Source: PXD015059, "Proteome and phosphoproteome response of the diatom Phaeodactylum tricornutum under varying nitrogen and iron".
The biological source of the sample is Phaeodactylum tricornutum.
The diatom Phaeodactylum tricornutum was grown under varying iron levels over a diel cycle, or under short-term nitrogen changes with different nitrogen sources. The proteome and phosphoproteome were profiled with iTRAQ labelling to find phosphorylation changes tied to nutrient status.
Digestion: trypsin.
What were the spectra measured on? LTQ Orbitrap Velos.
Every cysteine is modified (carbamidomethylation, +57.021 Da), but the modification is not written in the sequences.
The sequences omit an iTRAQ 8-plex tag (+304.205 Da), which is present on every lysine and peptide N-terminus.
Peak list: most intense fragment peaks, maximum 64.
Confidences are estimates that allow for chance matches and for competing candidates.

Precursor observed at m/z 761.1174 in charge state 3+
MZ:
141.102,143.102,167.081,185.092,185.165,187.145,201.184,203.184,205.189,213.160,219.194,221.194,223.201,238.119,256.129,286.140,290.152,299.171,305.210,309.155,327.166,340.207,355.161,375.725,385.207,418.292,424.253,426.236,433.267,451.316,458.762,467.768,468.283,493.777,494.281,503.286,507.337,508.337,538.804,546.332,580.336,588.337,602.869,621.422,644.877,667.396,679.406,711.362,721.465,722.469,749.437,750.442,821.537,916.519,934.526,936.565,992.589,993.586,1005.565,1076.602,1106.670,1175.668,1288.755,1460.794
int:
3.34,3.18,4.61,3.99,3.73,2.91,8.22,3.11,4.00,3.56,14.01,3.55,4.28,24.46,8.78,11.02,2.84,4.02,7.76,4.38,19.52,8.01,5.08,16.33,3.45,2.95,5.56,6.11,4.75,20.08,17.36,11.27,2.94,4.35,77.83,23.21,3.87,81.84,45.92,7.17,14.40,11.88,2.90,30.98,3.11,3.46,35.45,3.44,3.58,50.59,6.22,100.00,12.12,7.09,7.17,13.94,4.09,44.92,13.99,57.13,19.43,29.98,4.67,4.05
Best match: GAFVAPSAAVIGDVTIGK, almost certain, 99%
Molecular formula: C90[13C]14H173N25[15N]2O29; Calculated monoisotopic mass: 2280.3303 Da; Error: +0.0 ppm; Bonds covered: 15 of 17; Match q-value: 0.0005; Observed mass: 2280.330 Da; Order taken from the database: G1-A2, P6-S7
Assigned peaks:
y1 451.32
y2 508.34
y3 621.42
y4 722.47
y5 821.54
y6 936.57
y7 993.59
y8 1106.67
b2 433.27
b3 580.34
b4 679.41
b5 750.44
b7 934.53
b8 1005.57
b9 1076.60
b10 1175.67
b11 1288.76
b13 1460.79
b7-H2O 916.52
int. PS-H2O 167.08
int. PS 185.09
int. VI-CO 185.17
int. VI 213.16
int. APS-H2O 238.12
int. APS 256.13
int. IGD 286.14
int. APSA 327.17
int. VIGD 385.21
int. PSAAV 426.24
cleaved tag 305.21